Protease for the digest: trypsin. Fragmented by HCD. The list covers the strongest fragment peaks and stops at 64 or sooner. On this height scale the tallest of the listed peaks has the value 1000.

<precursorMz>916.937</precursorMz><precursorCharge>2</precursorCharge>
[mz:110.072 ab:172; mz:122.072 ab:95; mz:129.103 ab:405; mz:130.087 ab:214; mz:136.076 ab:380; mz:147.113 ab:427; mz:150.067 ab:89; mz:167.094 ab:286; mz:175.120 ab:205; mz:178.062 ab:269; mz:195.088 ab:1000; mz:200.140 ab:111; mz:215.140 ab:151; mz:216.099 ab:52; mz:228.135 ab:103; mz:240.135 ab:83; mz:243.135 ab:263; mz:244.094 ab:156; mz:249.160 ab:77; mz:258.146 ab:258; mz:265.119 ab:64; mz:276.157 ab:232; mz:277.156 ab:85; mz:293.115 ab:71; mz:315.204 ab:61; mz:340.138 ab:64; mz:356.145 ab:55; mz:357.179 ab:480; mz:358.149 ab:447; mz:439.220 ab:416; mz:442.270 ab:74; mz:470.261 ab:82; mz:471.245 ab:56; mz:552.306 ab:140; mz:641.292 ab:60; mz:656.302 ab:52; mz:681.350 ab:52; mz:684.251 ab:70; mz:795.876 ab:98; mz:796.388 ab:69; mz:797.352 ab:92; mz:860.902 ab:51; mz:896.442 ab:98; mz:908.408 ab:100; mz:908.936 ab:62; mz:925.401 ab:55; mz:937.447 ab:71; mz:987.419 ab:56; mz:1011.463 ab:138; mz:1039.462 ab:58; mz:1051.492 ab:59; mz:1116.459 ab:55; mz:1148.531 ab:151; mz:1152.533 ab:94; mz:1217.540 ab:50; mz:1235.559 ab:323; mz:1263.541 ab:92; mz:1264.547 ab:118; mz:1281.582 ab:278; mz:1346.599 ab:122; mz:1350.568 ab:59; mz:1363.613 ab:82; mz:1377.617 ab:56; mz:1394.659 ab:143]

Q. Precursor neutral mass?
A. A neutral mass of 1831.859 Da follows from (m/z − 1.00728) × 2.

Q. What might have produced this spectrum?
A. {"IENLQSHDNTEIYEK": 0.99}

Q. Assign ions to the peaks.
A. H immonium (110.072), y1-H2O+ (129.103), y1-NH3+ (130.087), Y immonium (136.076), y1+ (147.113), int NL-CO (200.140), a2+ (215.140), int QS (216.099), int NL (228.135), b2+ (243.135), int EN (244.094), int IY-CO (249.160), y2-H2O+ (258.146), int YE-CO (265.119), y2+ (276.157), int IY (277.156), int YE (293.115), b3+ (357.179), y3+ (439.220), a4+ (442.270), b4+ (470.261), y4+ (552.306), b11++ (641.292), y5+ (681.350), y13++ (795.876), y7+ (896.442), b8+ (937.447), y8+ (1011.463), b9+ (1051.492), y9+ (1148.531), b10+ (1152.533), y10-H2O+ (1217.540), y10+ (1235.559), b11-NH3+ (1264.547), b11+ (1281.582), y11-NH3+ (1346.599), y11+ (1363.613), b12+ (1394.659)

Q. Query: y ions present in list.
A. y1, y2, y3, y4, y5, y7, y8, y9, y10, y11 and y13.